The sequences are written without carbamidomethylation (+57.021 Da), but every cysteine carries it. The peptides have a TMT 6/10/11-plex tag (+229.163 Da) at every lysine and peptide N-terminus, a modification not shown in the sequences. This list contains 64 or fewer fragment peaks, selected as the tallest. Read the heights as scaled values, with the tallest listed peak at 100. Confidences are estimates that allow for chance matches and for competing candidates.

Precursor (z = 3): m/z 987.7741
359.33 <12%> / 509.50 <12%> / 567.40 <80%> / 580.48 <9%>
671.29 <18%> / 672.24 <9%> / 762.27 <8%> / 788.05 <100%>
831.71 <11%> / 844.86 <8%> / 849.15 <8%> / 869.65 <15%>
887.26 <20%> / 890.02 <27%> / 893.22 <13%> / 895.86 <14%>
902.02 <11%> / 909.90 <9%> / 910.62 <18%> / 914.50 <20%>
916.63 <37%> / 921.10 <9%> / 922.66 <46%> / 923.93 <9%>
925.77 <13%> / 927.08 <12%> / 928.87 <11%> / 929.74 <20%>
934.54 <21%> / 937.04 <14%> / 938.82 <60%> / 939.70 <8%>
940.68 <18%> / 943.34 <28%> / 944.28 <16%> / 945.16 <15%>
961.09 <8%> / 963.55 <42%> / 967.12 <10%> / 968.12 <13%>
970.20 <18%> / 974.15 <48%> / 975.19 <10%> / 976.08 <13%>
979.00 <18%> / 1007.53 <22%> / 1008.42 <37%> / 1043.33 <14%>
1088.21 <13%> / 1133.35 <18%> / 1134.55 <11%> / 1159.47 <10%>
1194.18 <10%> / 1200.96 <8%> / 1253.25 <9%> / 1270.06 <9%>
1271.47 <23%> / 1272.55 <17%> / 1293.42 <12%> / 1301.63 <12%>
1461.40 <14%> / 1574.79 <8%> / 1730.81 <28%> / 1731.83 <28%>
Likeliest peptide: QAEDTISNASSQLSS(ph)PPTS(ph)PQSSPR (prob. 75%); or QAEDTISNASSQLS(ph)SPPTS(ph)PQSSPR (prob. 10%); or QAEDTISNASSQLSS(ph)PPT(ph)SPQSSPR (prob. 5%)
The fragments leave the site open.
Species: Homo sapiens | Measured neutral mass: 2960.300 Da
Marked peaks under the best match:
  788.05 b13++
  567.40 y10++
  974.15 b7+
  963.55 b16++
  914.50 b16-H3PO4++
  887.26 b6+
  1133.35 y10+
  671.29 y6+
  1461.40 b12+
  1088.21 b8+
  1134.55 y10+ iso1
  902.02 y16++
  831.71 b14++
  975.19 b7+ iso1
  1159.47 b9+
  672.24 y6+ iso1
  1253.25 b22-H3PO4++ or y24-H3PO4++
  849.15 y15-H2O++
  1574.79 b13+

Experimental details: Sample origin: Homo sapiens. Protease: trypsin. MS2 spectra: CID, acquired on Orbitrap Fusion Lumos. The fragment scans are low resolution (about ±0.5 m/z).